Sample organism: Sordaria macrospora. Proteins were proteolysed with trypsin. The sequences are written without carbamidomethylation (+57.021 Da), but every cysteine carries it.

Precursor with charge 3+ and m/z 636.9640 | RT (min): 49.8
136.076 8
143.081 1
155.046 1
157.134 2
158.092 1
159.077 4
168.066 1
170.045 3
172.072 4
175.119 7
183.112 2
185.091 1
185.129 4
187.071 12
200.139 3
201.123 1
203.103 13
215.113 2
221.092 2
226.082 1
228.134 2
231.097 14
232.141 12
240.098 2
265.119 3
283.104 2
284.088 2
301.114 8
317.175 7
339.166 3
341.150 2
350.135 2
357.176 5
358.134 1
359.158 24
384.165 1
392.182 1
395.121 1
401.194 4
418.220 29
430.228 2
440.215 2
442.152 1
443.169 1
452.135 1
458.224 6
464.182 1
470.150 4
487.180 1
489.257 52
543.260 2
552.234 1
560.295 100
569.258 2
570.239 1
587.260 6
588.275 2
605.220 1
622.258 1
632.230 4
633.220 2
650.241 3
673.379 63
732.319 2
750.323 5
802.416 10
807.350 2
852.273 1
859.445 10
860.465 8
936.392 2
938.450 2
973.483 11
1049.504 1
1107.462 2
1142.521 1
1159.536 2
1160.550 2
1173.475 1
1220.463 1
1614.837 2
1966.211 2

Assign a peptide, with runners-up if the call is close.
1. TEQVEYGENGEIAAWGR (prob. 0.99)

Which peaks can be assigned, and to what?
  560.295 y5
  673.379 y6
  489.257 y4
  418.220 y3
  359.158 b3
  231.097 b2
  203.103 a2
  232.141 y2
  187.071 internal GE
  973.483 y9
  859.445 y8
  802.416 y7
  136.076 Y immonium
  301.114 internal GEN
  175.119 y1
  458.224 b4
  587.260 b5
  750.323 b6
  357.176 internal EQV
  401.194 y3-NH3
  172.072 internal NG
  159.077 internal GE-CO
  185.129 internal IA
  339.166 internal EQV-H2O
  200.139 internal QV-CO
  732.319 b6-H2O
  936.392 b8
  1107.462 b10
  350.135 internal EYG
  341.150 b3-H2O
  157.134 internal IA-CO
  221.092 internal YG
  283.104 internal GEN-H2O
  543.260 y5-NH3
  430.228 y8 2+
  215.113 y2-NH3
  228.134 internal QV
  569.258 b5-H2O
  807.350 b7
  1159.536 y11
  440.215 b4-H2O
  1142.521 y11-NH3
  158.092 y1-NH3
  392.182 internal VEY
  570.239 b5-NH3
  358.134 internal GENG
  143.081 internal AA

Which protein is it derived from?
Glutaminase GtaA (SMACR_06286, A0A8S8ZZ04), residues 190 to 206.

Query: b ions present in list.
b2, b3, b4, b5, b6, b7, b8 and b10.